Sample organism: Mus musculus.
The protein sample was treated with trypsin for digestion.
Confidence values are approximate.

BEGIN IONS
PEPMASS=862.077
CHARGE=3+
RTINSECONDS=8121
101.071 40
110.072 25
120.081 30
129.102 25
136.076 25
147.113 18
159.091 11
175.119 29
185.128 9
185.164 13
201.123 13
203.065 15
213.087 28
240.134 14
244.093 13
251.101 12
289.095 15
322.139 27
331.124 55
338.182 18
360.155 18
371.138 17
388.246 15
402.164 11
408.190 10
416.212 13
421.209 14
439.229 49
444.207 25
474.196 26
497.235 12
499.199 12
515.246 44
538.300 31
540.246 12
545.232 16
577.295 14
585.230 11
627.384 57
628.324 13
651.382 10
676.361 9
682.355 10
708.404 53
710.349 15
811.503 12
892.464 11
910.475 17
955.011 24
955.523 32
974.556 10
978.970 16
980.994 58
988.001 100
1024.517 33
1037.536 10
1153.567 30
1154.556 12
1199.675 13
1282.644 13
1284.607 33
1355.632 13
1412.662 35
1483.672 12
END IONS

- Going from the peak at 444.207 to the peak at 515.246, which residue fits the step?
  Delta = 71.039; match: alanine (A) (residue mass 71.037).

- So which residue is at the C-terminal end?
  The residue is arginine (R).

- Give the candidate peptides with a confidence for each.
  SDQIALPDFNAGAMENW(+15.99)GLVTYR 99%

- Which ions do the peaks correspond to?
  101.071 [immonium Q], 120.081 [immonium F], 136.076 [immonium Y], 159.091 [immonium W], 175.119 [y(1)], 185.128 [int IA], 201.123 [int VT], 203.065 [b(2)], 213.087 [int PD], 244.093 [int DQ], 331.124 [b(3)], 338.182 [y(2)], 360.155 [int PDF], 416.212 [a(4)], 439.229 [y(3)], 444.207 [b(4)], 474.196 [int PDFN], 497.235 [b(5)-H2O], 515.246 [b(5)], 538.300 [y(4)], 545.232 [int PDFNA], 628.324 [b(6)], 651.382 [y(5)], 708.404 [y(6)], 892.464 [y(7)-H2O], 910.475 [y(7)], 1024.517 [y(8)], 1153.567 [y(9)], 1154.556 [b(11)-H2O], 1284.607 [y(10)], 1355.632 [y(11)], 1412.662 [y(12)]
Probable second peptide in the scan: SYAVVGVPPDVMGIGPAYAIPAALQK, 3+, precursor 862.13. Ions: 147.113 [y(1)], 251.101 [b(2)], 322.139 [b(3)], 421.209 [b(4)], 577.295 [b(6)], 627.384 [y(6)], 676.361 [b(7)], 811.503 [y(8)], 1199.675 [y(12)]